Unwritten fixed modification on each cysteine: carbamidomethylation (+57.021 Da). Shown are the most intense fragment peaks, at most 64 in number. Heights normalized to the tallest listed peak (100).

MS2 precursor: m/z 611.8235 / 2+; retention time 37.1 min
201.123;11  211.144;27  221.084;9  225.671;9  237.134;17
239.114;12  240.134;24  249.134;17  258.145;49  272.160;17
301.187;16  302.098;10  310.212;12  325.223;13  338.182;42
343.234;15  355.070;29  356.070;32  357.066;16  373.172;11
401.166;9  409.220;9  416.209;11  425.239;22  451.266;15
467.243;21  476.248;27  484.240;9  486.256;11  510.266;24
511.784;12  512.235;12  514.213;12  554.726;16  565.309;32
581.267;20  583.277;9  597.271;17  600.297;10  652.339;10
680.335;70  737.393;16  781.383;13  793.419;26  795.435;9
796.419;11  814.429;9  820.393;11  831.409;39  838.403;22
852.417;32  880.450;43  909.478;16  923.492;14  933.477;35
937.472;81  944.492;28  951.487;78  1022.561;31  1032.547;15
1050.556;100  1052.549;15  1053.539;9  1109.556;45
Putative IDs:
1) IGSLDNITHVPG (0.99)
Cleavages seen: 9 of 11
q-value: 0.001
Source protein: Microtubule-associated protein tau (MAPT, P10636)
Location: 671-682
Species: Homo sapiens
Termini: one end was not made by the enzyme
Order not fixed by the main ion series: G2-S3, P11-G12
Labelled peaks:
201.123;11 [internal SL]  211.144;27 [unknown]  221.084;9 [unknown]  225.671;9 [unknown]  237.134;17 [internal HV]
239.114;12 [internal TH]  240.134;24 [b3-H2O]  249.134;17 [unknown]  258.145;49 [b3]  272.160;17 [y3]
301.187;16 [unknown]  302.098;10 [unknown]  310.212;12 [unknown]  325.223;13 [unknown]  338.182;42 [internal THV]
343.234;15 [unknown]  355.070;29 [unknown]  356.070;32 [unknown]  357.066;16 [unknown]  373.172;11 [internal GSLD]
401.166;9 [unknown]  409.220;9 [y4]  416.209;11 [unknown]  425.239;22 [unknown]  451.266;15 [internal ITHV]
467.243;21 [b9-H2O++]  476.248;27 [b9++]  484.240;9 [unknown]  486.256;11 [b5]  510.266;24 [y5]
511.784;12 [unknown]  512.235;12 [unknown]  514.213;12 [unknown]  554.726;16 [unknown]  565.309;32 [unknown]
581.267;20 [unknown]  583.277;9 [b6-NH3]  597.271;17 [unknown]  600.297;10 [b6]  652.339;10 [unknown]
680.335;70 [unknown]  737.393;16 [y7]  781.383;13 [unknown]  793.419;26 [unknown]  795.435;9 [unknown]
796.419;11 [b8-H2O]  814.429;9 [b8]  820.393;11 [unknown]  831.409;39 [unknown]  838.403;22 [unknown]
852.417;32 [y8]  880.450;43 [unknown]  909.478;16 [unknown]  923.492;14 [a9]  933.477;35 [b9-H2O]
937.472;81 [unknown]  944.492;28 [unknown]  951.487;78 [b9]  1022.561;31 [a10]  1032.547;15 [b10-H2O]
1050.556;100 [b10]  1052.549;15 [unknown]  1053.539;9 [unknown]  1109.556;45 [y11]

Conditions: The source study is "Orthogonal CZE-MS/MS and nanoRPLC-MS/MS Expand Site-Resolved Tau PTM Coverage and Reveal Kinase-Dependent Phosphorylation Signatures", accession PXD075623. The sample was obtained from Homo sapiens. Enzyme: trypsin. The instrument was Orbitrap Exploris 480, and the fragmentation method was HCD.